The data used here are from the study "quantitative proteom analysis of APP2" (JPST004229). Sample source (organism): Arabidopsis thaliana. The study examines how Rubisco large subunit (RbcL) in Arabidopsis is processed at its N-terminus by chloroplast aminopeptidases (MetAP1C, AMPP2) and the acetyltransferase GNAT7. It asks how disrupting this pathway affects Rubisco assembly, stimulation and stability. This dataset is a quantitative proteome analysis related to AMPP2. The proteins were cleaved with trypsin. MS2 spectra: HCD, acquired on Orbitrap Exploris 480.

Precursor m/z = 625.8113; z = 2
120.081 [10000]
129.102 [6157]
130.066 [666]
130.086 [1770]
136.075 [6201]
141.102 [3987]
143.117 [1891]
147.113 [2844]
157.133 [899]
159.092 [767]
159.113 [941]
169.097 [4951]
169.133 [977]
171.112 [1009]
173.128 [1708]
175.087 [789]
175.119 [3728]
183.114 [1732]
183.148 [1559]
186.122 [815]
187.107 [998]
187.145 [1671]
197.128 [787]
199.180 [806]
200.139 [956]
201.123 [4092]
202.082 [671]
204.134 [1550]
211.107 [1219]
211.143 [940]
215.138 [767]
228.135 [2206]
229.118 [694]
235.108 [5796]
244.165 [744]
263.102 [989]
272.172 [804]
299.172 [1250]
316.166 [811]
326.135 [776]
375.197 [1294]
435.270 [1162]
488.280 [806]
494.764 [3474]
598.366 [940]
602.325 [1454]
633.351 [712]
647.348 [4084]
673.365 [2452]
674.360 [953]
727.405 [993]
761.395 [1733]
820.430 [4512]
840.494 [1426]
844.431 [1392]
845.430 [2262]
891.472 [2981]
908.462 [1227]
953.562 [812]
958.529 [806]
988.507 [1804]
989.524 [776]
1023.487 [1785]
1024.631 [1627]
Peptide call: DFPAFANLGNGK
Match confidence: almost certain
Other contenders: none
PTMs: none; Molecular formula: C57H83N15O17; Error: -0.9 ppm; Cleavages seen: 9 of 11
Labelled peaks: 120.081 [imm. F], 129.102 [y1-H2O], 235.108 [a2], 820.430 [y8], 494.764 [y10²⁺], 891.472 [y9], 147.113 [y1], 673.365 [y7], 988.507 [y10], 130.086 [y1-NH3], 204.134 [y2], 602.325 [y6], 375.197 [y4], 299.172 [int(ANL)], 187.107 [y2-NH3], 263.102 [b2], 186.122 [y2-H2O], 316.166 [int(FPA)], 488.280 [y5]